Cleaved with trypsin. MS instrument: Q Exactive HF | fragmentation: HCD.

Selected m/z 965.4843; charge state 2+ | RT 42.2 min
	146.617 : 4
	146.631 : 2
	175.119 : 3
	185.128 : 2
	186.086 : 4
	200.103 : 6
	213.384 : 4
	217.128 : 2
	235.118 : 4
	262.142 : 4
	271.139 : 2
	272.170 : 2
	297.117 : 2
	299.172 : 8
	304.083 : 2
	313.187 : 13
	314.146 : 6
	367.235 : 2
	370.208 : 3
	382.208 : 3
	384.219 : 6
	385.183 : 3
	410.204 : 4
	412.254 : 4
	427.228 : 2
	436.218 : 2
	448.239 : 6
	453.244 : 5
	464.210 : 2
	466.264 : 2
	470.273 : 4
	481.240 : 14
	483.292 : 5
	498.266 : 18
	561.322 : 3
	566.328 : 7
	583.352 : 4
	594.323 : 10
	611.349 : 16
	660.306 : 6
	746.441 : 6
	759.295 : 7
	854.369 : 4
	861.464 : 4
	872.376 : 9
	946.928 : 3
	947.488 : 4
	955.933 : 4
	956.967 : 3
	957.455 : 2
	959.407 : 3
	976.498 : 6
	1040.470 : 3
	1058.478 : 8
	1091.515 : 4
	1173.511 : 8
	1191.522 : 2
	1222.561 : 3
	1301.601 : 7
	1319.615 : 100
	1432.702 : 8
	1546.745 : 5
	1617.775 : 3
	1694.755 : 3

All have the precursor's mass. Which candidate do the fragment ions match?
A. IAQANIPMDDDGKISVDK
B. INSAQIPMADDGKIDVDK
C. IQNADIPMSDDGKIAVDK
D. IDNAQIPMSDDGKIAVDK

Pick A, IAQANIPMDDDGKISVDK.

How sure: almost certain, 99%
Peaks accounted for: y12 at 1319.615; b5 at 498.266; b6 at 611.349; b5-17 at 481.240; b3 at 313.187; b6-17 at 594.323; int ANI at 299.172; y13 at 1432.702; y12-18 at 1301.601; y9 at 976.498; int QAN at 314.146; y7 at 746.441; int AQ at 200.103; y12^2 at 660.306; b4 at 384.219; y4 at 448.239; y14 at 1546.745; int AN at 186.086; a5 at 470.273; y8 at 861.464; a6 at 583.352; y2 at 262.142; y10 at 1091.515; y15 at 1617.775; y5 at 561.322; parent-17^2 at 956.967; int AQAN at 385.183; y11 at 1222.561; int AQA at 271.139; int QANI at 427.228; b2 at 185.128